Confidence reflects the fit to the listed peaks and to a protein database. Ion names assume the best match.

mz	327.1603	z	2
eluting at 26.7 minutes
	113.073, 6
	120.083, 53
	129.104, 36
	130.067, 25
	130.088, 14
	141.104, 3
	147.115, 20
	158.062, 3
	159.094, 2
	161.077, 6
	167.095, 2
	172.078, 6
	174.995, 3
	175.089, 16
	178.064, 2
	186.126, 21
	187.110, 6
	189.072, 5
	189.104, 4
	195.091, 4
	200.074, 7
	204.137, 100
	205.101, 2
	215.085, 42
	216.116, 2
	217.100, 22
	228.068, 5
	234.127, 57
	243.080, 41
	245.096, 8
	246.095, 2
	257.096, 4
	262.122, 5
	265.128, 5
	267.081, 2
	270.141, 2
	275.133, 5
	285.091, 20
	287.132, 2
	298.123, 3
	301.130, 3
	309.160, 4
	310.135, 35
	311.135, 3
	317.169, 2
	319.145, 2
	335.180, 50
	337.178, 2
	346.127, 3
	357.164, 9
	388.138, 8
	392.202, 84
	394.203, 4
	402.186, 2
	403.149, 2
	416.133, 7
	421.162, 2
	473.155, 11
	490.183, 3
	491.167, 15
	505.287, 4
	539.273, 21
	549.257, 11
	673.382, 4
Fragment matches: 120.083 is imm(F); 129.104 is y1-H2O; 130.088 is y1-NH3; 147.115 is y1; 161.077 is internal-GM-CO; 186.126 is y2-H2O; 187.110 is y2-NH3; 189.072 is internal-GM; 204.137 is y2; 205.101 is internal-FG; 234.127 is a2; 245.096 is b2-NH3; 246.095 is internal-GMG; 262.122 is b2; 270.141 is y5++; 301.130 is b3-H2O; 317.169 is y3-H2O; 319.145 is b3; 335.180 is y3; 392.202 is y4; 490.183 is b5-NH3; 539.273 is y5
Best hit: NFGMGK
Probability: 98%
Formula: C28H44N8O8S
Calculated mass: 652.3003 Da
Explained intensity: 58%
Bonds covered: 5 of 5
Residues whose order the peaks leave open: none

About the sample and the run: Organism(s): Homo sapiens. Digestion: trypsin. Fragmentation method: HCD.